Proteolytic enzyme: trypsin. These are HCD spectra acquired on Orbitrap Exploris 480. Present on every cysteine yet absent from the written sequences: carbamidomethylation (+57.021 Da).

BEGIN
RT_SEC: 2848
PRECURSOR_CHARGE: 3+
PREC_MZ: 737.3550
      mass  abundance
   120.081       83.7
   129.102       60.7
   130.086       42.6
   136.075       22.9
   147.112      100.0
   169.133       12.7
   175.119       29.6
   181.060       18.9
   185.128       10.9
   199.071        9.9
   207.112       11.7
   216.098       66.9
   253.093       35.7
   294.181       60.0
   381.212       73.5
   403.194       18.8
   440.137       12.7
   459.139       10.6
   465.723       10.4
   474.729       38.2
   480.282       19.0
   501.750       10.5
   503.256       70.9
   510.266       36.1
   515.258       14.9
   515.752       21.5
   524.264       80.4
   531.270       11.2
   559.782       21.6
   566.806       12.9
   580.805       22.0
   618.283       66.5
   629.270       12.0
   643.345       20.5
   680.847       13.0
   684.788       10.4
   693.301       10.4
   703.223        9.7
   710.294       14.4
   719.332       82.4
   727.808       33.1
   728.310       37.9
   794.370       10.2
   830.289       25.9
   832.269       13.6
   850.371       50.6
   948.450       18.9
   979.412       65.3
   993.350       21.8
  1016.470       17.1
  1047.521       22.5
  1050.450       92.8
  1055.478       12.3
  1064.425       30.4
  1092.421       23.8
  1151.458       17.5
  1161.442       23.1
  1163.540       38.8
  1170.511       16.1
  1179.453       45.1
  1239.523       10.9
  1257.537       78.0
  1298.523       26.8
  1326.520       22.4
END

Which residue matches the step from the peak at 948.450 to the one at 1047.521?
The gap is 99.071, which matches valine (V), residue mass 99.068.

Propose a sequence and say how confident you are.
DHNKPVQEVLAEMTDGGVDR - confident

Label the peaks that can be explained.
y1 = 175.12 | b2 = 253.09 | b8-H2O 2+ = 465.72 | b8 2+ = 474.73 | y5 = 503.26 | b9-H2O 2+ = 515.26 | b9-NH3 2+ = 515.75 | b9 2+ = 524.26 | b10 2+ = 580.81 | y6 = 618.28 | b12 2+ = 680.85 | y7 = 719.33 | y8 = 850.37 | b8 = 948.45 | y9 = 979.41 | b9 = 1047.52 | y10 = 1050.45 | y11 = 1163.54

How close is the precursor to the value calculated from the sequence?
The mass error is -0.1 ppm, as the calculated m/z is 737.3551.

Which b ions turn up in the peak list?
b2, b8, b9, b10 and b12.

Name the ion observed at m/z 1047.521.
Identity of m/z 1047.521: b9 - the first 9 residues (DHNKPVQEV), charge 1+.